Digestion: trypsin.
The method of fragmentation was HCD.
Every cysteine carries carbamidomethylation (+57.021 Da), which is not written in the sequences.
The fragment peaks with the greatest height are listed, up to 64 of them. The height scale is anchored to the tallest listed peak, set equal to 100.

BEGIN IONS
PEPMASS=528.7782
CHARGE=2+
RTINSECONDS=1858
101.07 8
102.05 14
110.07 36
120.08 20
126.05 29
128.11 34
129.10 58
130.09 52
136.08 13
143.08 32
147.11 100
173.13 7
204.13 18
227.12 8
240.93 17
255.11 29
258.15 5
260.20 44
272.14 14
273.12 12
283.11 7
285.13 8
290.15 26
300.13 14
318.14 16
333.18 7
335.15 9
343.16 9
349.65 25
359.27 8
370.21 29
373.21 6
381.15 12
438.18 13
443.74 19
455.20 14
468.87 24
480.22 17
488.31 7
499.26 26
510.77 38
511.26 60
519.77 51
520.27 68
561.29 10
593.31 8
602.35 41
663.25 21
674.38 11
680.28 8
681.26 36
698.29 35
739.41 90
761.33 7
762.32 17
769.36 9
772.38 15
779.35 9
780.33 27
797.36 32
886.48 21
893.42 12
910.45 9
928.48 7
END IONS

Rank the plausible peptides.
(ac)-QFHNEVLK (prob. 99%)

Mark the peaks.
147.11 -> y(1), 739.41 -> y(6), 520.27 -> precursor-NH3++, 129.10 -> y(1)-H2O, 130.09 -> y(1)-NH3, 519.77 -> precursor-H2O++, 260.20 -> y(2), 602.35 -> y(5), 110.07 -> imm. H, 681.26 -> b(5)-NH3, 698.29 -> b(5), 797.36 -> b(6), 143.08 -> a(1), 370.21 -> y(6)++, 780.33 -> b(6)-NH3, 290.15 -> a(2), 349.65 -> b(5)++, 886.48 -> y(7), 120.08 -> imm. F, 443.74 -> y(7)++, 480.22 -> int(HNEV), 318.14 -> b(2), 300.13 -> b(2)-H2O, 102.05 -> imm. E, 455.20 -> b(3), 438.18 -> b(3)-NH3, 893.42 -> b(7)-NH3, 381.15 -> int(HNE), 779.35 -> b(6)-H2O, 910.45 -> b(7), 343.16 -> int(NEV), 769.36 -> a(6), 359.27 -> y(3), 101.07 -> imm. Q, 285.13 -> int(FH), 680.28 -> b(5)-H2O, 488.31 -> y(4)